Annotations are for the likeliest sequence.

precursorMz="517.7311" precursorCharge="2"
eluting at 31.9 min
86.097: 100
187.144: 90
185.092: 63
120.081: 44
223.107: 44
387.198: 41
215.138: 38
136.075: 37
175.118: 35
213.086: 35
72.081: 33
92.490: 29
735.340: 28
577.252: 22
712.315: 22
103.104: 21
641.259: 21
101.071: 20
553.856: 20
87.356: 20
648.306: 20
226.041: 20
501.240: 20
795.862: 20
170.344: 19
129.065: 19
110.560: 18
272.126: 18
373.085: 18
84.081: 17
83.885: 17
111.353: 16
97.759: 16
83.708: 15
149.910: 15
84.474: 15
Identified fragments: 175.118 -> y(1), 387.198 -> y(3), 501.240 -> y(4), 648.306 -> y(5), 735.340 -> y(6), 213.086 -> b(2), 185.092 -> a(2), 272.126 -> a(3), 120.081 -> imm. F
ID: DPSSFNPDR - confident, 99%
Precursor error: +1.1 ppm
Matched intensity: 29%
Cleavages seen: 6 of 8
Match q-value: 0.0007
Organism: Sparus aurata

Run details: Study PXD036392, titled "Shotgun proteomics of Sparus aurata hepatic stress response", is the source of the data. Sample species: Sparus aurata. Recorded for this sample: material: liver; trial: overcrowding; time: 54 days. The peptides result from digestion with trypsin. Data acquired on Q Exactive.